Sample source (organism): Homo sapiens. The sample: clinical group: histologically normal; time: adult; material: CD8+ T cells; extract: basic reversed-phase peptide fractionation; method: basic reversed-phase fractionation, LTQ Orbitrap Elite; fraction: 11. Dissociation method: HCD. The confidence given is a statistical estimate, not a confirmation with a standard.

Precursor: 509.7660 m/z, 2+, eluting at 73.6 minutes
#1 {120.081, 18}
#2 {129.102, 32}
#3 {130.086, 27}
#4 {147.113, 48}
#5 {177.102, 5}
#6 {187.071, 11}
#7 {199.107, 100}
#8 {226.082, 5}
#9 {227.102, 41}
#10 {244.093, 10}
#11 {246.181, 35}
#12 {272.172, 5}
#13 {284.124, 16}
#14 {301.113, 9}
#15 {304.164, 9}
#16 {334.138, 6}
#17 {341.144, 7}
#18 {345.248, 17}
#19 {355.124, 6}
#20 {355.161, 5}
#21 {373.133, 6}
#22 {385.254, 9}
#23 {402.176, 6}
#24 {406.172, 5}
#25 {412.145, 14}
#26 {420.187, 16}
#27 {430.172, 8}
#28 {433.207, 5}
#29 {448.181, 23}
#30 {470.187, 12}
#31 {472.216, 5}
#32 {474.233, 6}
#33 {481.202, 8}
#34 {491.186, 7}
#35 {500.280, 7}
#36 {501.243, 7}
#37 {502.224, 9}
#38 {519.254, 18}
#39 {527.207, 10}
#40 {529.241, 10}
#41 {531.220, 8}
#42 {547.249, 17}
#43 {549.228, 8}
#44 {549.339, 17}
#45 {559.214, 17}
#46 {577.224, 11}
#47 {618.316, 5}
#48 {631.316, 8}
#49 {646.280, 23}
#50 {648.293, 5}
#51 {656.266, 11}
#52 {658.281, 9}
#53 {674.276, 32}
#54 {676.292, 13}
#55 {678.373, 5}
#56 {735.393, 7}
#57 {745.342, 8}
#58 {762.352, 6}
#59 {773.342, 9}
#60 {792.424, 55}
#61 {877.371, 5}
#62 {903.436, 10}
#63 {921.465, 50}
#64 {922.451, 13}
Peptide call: PEGGEGFVVK (0.99)
Molecular formula: C46H71N11O15; Theoretical neutral mass: 1017.5131 Da; Precursor mass error: +4.3 ppm; Protein: Heterogeneous nuclear ribonucleoprotein F (HNRNPF, P52597); Neutral mass: 1017.517 Da; Order taken from the database: none
Annotated peaks:
#1 {120.081, 18} [imm. F]
#2 {129.102, 32} [y1-H2O]
#3 {130.086, 27} [y1-NH3]
#4 {147.113, 48} [y1]
#5 {177.102, 5} [unassigned]
#6 {187.071, 11} [internal EG]
#7 {199.107, 100} [a2]
#8 {226.082, 5} [internal EGG-H2O]
#9 {227.102, 41} [b2]
#10 {244.093, 10} [internal EGG]
#11 {246.181, 35} [y2]
#12 {272.172, 5} [unassigned]
#13 {284.124, 16} [b3]
#14 {301.113, 9} [internal GGEG]
#15 {304.164, 9} [internal GFV]
#16 {334.138, 6} [internal EGF]
#17 {341.144, 7} [b4]
#18 {345.248, 17} [y3]
#19 {355.124, 6} [unassigned]
#20 {355.161, 5} [unassigned]
#21 {373.133, 6} [internal EGGE]
#22 {385.254, 9} [unassigned]
#23 {402.176, 6} [unassigned]
#24 {406.172, 5} [unassigned]
#25 {412.145, 14} [unassigned]
#26 {420.187, 16} [unassigned]
#27 {430.172, 8} [unassigned]
#28 {433.207, 5} [internal EGFV]
#29 {448.181, 23} [unassigned]
#30 {470.187, 12} [b5]
#31 {472.216, 5} [unassigned]
#32 {474.233, 6} [unassigned]
#33 {481.202, 8} [unassigned]
#34 {491.186, 7} [unassigned]
#35 {500.280, 7} [unassigned]
#36 {501.243, 7} [unassigned]
#37 {502.224, 9} [unassigned]
#38 {519.254, 18} [unassigned]
#39 {527.207, 10} [b6]
#40 {529.241, 10} [unassigned]
#41 {531.220, 8} [unassigned]
#42 {547.249, 17} [unassigned]
#43 {549.228, 8} [unassigned]
#44 {549.339, 17} [y5]
#45 {559.214, 17} [unassigned]
#46 {577.224, 11} [unassigned]
#47 {618.316, 5} [unassigned]
#48 {631.316, 8} [unassigned]
#49 {646.280, 23} [a7]
#50 {648.293, 5} [unassigned]
#51 {656.266, 11} [b7-H2O]
#52 {658.281, 9} [unassigned]
#53 {674.276, 32} [b7]
#54 {676.292, 13} [unassigned]
#55 {678.373, 5} [y6]
#56 {735.393, 7} [unassigned]
#57 {745.342, 8} [unassigned]
#58 {762.352, 6} [unassigned]
#59 {773.342, 9} [b8]
#60 {792.424, 55} [y8]
#61 {877.371, 5} [unassigned]
#62 {903.436, 10} [unassigned]
#63 {921.465, 50} [y9]
#64 {922.451, 13} [unassigned]